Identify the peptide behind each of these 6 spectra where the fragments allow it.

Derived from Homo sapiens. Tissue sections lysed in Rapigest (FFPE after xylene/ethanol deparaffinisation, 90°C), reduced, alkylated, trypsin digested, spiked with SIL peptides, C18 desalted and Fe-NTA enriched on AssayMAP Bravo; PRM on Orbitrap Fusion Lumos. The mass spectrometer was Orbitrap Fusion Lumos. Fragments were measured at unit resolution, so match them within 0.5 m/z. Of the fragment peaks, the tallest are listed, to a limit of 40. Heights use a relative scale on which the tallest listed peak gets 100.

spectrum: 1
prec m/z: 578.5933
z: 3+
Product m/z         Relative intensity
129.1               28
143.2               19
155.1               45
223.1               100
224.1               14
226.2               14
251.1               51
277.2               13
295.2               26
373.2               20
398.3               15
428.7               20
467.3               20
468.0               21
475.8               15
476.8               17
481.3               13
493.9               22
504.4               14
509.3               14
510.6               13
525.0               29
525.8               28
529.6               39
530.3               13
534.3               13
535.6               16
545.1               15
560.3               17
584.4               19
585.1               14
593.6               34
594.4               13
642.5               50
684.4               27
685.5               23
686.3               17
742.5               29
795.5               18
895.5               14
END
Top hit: SYISPHSS(ph)PSHTPTR
Estimated probability: 75%
Close rivals: SYISPHS(ph)SPSHTPTR [15%]
Measured neutral mass: 1732.758 Da
Explained peaks for the first candidate: 223.1 = a2, 251.1 = b2, 373.2 = y3, 398.3 = y7++, 428.7 = y11+++, 530.3 = b5-H2O, 545.1 = y10-H3PO4++, 593.6 = y10++ or y11-H3PO4++, 642.5 = y11++, 742.5 = y13++, 795.5 = y7

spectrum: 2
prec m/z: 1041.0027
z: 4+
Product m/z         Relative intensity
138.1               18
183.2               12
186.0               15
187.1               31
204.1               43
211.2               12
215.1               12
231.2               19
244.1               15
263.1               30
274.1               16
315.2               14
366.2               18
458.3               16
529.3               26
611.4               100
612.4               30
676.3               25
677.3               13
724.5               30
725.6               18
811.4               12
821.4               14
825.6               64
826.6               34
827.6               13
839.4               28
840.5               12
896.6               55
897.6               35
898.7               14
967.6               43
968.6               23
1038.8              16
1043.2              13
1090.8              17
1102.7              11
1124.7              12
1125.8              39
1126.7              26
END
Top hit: unknown
Measured neutral mass: 4159.982 Da

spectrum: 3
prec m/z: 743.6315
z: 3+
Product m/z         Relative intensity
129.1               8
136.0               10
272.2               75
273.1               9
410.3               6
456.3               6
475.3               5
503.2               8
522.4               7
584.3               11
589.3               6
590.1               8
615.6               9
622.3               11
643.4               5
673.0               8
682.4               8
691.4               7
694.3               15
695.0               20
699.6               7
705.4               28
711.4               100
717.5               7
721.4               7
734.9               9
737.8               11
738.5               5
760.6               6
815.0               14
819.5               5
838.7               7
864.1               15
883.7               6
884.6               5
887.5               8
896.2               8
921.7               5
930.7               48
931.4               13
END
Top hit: DSYHSC(cam)HSSVSYHKDS(ph)PR
Estimated probability: 99%
Close rivals: none
PTMs: carbamidomethylation on C6 and phosphorylation on S16 | Precursor mass error: -0.7 ppm | Measured neutral mass: 2227.873 Da | Residues whose order the peaks leave open: D1-Y3, C6-Y12, D15-S16, P17-R18
Explained peaks: 136.0 = immonium Y, 272.2 = y2, 410.3 = y6++, 456.3 = y4-H3PO4, 503.2 = b4, 584.3 = y5-H3PO4, 590.1 = b5, 622.3 = y15+++, 682.4 = y5, 691.4 = y12-H3PO4++, 711.4 = p-H3PO4+++, 721.4 = y6-H3PO4, 737.8 = p-H2O+++, 815.0 = y14-H3PO4++, 819.5 = y6, 838.7 = b14++, 864.1 = y14++, 883.7 = y15-H3PO4++, 930.7 = b16-H3PO4++

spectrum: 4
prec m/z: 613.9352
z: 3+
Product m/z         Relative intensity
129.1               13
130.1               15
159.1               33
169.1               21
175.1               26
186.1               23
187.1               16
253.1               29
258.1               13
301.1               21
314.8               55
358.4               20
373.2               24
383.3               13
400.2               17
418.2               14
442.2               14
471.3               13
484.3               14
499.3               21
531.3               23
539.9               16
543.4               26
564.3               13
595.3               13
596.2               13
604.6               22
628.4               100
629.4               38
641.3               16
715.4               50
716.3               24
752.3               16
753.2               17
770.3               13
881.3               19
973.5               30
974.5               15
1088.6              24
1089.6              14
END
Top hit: GQDVVQEWQETS(ph)PTR
Estimated probability: 95%
Close rivals: none
PTMs: phosphorylation on S12 | Precursor mass error: +0.1 ppm | Measured neutral mass: 1838.784 Da | Residues whose order the peaks leave open: G1-Q2, Q6-Q9, T11-S12, P13-T14
Explained peaks: 159.1 = immonium W, 169.1 = b2-NH3, 175.1 = y1, 186.1 = b2, 258.1 = y2-H2O, 301.1 = b3, 373.2 = y3, 383.3 = b4-NH3, 400.2 = b4, 442.2 = y4-H3PO4, 471.3 = a5, 499.3 = b5, 641.3 = y5, 752.3 = y6-H2O, 770.3 = y6, 881.3 = y7-NH3

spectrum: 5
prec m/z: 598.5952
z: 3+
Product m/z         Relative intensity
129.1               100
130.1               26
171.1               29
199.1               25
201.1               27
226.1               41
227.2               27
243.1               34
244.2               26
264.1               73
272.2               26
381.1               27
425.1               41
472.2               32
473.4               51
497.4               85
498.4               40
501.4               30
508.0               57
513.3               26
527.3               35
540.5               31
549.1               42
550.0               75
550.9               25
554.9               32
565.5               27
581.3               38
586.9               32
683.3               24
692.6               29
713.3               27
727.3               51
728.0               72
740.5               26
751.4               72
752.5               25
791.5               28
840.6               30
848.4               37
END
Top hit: NQAS(ph)DSENEELPKPR
Estimated probability: 55%
Close rivals: NQASDS(ph)ENEELPKPR [40%]
Measured neutral mass: 1792.764 Da
Explained peaks for the first candidate: 243.1 = b2, 272.2 = y2, 497.4 = y4, 683.3 = b6, 791.5 = y14-H3PO4++, 840.6 = y14++

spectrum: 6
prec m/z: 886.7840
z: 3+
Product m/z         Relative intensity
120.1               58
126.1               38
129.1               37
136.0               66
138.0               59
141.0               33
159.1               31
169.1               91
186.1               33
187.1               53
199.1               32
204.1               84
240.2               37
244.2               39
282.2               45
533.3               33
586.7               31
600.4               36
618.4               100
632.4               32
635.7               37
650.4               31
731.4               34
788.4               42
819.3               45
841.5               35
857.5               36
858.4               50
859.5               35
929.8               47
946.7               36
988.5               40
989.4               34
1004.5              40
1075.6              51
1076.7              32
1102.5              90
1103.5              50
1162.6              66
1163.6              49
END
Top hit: unassigned
Measured neutral mass: 2657.330 Da